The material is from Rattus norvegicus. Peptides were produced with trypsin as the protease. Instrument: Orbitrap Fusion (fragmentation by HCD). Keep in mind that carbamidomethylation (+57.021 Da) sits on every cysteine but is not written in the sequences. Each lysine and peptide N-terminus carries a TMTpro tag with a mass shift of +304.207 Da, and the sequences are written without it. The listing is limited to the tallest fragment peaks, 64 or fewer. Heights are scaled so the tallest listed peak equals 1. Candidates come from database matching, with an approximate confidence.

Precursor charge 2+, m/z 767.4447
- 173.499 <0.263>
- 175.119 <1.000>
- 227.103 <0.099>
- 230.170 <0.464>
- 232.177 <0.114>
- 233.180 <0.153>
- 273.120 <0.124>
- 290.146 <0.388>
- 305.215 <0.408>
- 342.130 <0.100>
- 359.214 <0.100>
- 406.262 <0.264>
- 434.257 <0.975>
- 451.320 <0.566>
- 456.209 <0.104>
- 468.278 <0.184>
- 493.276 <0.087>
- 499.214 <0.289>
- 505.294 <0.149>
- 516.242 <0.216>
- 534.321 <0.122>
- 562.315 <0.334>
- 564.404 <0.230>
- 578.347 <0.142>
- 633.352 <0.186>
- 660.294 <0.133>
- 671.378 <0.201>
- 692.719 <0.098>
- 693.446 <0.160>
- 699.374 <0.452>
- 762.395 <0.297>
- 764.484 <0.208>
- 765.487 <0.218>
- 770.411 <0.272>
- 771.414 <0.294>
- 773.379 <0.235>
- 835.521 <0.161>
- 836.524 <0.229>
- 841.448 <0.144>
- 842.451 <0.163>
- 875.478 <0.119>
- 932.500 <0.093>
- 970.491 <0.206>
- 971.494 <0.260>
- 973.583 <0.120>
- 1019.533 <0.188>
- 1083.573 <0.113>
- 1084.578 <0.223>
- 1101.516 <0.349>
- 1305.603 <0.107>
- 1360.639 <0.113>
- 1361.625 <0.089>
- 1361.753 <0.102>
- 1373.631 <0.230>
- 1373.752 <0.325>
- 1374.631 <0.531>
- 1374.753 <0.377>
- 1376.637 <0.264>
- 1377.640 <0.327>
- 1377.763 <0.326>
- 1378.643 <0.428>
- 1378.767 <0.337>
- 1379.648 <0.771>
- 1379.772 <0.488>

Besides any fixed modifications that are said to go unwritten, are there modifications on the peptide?
No, nothing to report.

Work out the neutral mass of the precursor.
From (m/z − 1.00728) × 2 we get 1532.875 Da.

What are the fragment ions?
451.320 (y(1) +K), 564.404 (y(2) +L), 693.446 (y(3) +E), 764.484 (y(4) +A), 835.521 (y(5) +A), 434.257 (b(1) +E), 562.315 (b(2) +Q), 699.374 (b(3) +H), 770.411 (b(4) +A), 841.448 (b(5) +A), 970.491 (b(6) +E), 1083.573 (b(7) +L), 406.262 (a(1)), 534.321 (a(2)), 671.378 (a(3)), 305.215 (tag ion)

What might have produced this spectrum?
EQHAAELK
Chance of being right: 0.99
Looks chimeric with: EAQELGSPEDR [z=2] - 175.119 (y(1)), 290.146 (y(2)), 505.294 (b(2)), 516.242 (y(4)), 633.352 (b(3)), 660.294 (y(6)), 762.395 (b(4)), 773.379 (y(7)), 875.478 (b(5)), 932.500 (b(6)), 1019.533 (b(7)), 1101.516 (y(10))